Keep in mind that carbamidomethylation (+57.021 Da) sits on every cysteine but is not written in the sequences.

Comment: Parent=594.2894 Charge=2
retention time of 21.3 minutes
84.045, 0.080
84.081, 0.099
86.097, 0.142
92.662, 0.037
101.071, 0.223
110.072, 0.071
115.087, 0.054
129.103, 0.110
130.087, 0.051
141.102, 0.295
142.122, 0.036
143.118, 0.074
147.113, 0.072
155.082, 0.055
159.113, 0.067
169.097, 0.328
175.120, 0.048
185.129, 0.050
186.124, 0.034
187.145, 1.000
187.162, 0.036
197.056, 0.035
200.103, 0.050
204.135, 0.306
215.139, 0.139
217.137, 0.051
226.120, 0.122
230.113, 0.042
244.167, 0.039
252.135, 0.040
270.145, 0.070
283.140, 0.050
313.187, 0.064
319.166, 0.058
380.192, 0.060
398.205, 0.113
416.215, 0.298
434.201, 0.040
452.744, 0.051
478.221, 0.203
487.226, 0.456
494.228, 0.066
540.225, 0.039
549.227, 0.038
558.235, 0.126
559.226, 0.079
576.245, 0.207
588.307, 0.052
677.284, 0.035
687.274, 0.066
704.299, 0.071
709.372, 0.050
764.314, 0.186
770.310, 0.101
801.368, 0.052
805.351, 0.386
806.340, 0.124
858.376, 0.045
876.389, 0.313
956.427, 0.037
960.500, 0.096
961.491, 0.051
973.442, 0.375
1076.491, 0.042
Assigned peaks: 84.045 -> Q-NH3 immonium, 84.081 -> K-NH3 immonium, 86.097 -> L/I immonium, 101.071 -> Q immonium, 129.103 -> y1-H2O, 130.087 -> y1-NH3, 141.102 -> int(PA-CO), 147.113 -> y1, 169.097 -> int(PA), 186.124 -> y2-H2O, 187.145 -> a2, 204.135 -> y2, 215.139 -> b2, 230.113 -> int(TQ), 252.135 -> int(PAT-H2O), 270.145 -> int(PAT), 398.205 -> y4-H2O, 416.215 -> y4, 478.221 -> y9-H2O++, 487.226 -> y9++, 558.235 -> y5-H2O, 576.245 -> y5, 687.274 -> y6-NH3, 704.299 -> y6, 805.351 -> y7, 858.376 -> y8-H2O, 876.389 -> y8, 973.442 -> y9
ID: TLPATQCPDGK (firm)
Monoisotopic mass: 1186.5652 Da
Share of listed intensity explained: 72%
Bonds covered: 8 of 10
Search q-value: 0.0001
Specificity: one end was not made by the enzyme
Residues the ladder does not order: T1-L2, P8-D9

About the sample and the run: Derived from Homo sapiens. The proteins were cleaved with trypsin. Precursors were fragmented using HCD; instrument: Q Exactive.